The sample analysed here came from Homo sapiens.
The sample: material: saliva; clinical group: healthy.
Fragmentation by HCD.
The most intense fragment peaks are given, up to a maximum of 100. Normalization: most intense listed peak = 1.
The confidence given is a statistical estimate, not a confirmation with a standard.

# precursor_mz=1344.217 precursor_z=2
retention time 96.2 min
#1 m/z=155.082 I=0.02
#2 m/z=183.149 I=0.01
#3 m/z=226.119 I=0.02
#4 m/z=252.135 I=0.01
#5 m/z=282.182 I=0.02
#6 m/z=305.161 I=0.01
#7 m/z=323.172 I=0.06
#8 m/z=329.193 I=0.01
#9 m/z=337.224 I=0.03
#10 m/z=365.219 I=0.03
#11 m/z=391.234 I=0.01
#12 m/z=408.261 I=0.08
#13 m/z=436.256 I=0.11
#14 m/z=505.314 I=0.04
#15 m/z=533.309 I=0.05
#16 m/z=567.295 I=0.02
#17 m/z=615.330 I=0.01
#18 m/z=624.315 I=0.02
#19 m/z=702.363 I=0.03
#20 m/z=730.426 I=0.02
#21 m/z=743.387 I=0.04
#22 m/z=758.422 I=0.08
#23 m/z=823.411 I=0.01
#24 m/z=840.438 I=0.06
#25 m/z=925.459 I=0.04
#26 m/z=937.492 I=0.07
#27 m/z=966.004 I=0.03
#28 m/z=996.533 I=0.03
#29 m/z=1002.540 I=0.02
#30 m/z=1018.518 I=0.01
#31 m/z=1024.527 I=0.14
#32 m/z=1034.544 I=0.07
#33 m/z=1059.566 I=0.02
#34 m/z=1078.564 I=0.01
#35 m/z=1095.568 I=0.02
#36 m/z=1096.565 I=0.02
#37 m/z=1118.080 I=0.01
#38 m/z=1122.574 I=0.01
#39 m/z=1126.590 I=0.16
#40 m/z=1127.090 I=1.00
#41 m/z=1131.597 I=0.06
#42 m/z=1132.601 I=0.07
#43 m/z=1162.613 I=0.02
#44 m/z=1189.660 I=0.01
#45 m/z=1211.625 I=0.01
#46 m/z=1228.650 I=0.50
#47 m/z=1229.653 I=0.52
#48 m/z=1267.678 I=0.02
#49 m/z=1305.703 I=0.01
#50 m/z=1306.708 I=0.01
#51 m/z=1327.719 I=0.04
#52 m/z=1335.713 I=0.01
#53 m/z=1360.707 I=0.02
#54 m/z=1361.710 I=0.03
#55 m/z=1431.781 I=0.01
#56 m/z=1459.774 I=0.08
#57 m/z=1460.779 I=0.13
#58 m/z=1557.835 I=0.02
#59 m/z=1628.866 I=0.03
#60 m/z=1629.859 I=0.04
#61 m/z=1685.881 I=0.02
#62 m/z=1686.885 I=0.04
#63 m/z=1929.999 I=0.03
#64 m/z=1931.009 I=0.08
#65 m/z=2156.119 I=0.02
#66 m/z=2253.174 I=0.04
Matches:
1) PGPLAPPQPFGPGFVPPPPPPPYGPGR, probability 99%
PTMs: none | Calculated mass: 2686.4060 Da | Share of listed intensity explained: 63% | Source protein: Submaxillary gland androgen-regulated protein 3B (SMR3B, P02814) | Location: 32-58 | Protein's organism: Homo sapiens | Measured neutral mass: 2686.419 Da | Residues the ladder does not order: P1-G2, P7-Q8, P9-F10, P12-F14, P21-G24, P25-R27
Peak assignments: 155.082 (b2), 252.135 (b3), 282.182 (internal PLA), 323.172 (internal PPQ), 329.193 (y3), 337.224 (a4), 365.219 (b4), 391.234 (internal VPPP), 408.261 (a5), 436.256 (b5), 505.314 (a6), 533.309 (b6), 567.295 (internal PPQPF), 624.315 (internal PPQPFG), 730.426 (a8), 743.387 (y7), 758.422 (b8), 823.411 (y8-NH3), 840.438 (y8), 937.492 (y9), 1002.540 (b10), 1034.544 (y10), 1059.566 (b11), 1118.080 (y22-NH3^2+), 1126.590 (y22^2+), 1131.597 (y11), 1132.601 (y11 M+1), 1211.625 (y12-NH3), 1228.650 (y12), 1229.653 (y12 M+1), 1327.719 (y13), 1360.707 (b14), 1361.710 (b14 M+1), 1431.781 (a15), 1459.774 (b15), 1460.779 (b15 M+1), 1628.866 (y16), 1629.859 (y16 M+1), 1685.881 (y17), 1686.885 (y17 M+1), 1929.999 (y19)